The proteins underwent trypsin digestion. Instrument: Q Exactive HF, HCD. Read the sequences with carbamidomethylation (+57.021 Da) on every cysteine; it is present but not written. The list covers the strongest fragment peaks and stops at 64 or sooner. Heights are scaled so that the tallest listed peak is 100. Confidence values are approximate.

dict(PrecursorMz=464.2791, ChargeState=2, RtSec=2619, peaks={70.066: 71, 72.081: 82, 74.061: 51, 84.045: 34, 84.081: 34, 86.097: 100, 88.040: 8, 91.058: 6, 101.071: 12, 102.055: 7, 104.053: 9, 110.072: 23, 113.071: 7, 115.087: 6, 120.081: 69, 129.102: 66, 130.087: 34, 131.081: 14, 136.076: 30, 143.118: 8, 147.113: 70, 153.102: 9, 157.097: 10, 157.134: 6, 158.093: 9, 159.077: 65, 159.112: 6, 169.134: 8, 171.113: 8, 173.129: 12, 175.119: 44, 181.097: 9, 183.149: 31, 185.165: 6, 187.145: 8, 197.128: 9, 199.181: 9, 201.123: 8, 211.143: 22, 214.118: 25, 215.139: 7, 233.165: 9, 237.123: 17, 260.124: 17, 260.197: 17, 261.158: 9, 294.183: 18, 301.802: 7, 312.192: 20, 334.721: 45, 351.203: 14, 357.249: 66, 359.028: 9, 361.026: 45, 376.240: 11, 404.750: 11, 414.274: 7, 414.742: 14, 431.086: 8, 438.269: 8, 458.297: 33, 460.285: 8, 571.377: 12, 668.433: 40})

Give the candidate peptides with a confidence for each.
TGTPITPLK
How sure: almost certain, 99%

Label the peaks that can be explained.
70.066 = Imm-P, 74.061 = a1+, 84.081 = Imm-K-NH3, 86.097 = Imm-L/I, 129.102 = y1-H2O+, 130.087 = y1-NH3+, 131.081 = a2+, 147.113 = y1+, 159.077 = b2+, 183.149 = int PI-CO, 187.145 = int IT-CO, 197.128 = int IT-H2O, 211.143 = int PI, 215.139 = int IT, 260.124 = b3+, 260.197 = y2+, 294.183 = int TPI-H2O, 312.192 = int TPI, 334.721 = y6++, 357.249 = y3+, 376.240 = y7-H2O++, 404.750 = y8-H2O++, 458.297 = y4+, 571.377 = y5+, 668.433 = y6+

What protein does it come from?
Golgi reassembly-stacking protein 2 (Gorasp2, Q99JX3, Mus musculus), residues 220 to 228; it is shared, with other genes numbering 1.

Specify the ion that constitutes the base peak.
The signal at m/z 86.097 is annotated Imm-L/I: the immonium ion of leucine or isoleucine.

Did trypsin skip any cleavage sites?
No missed cleavages.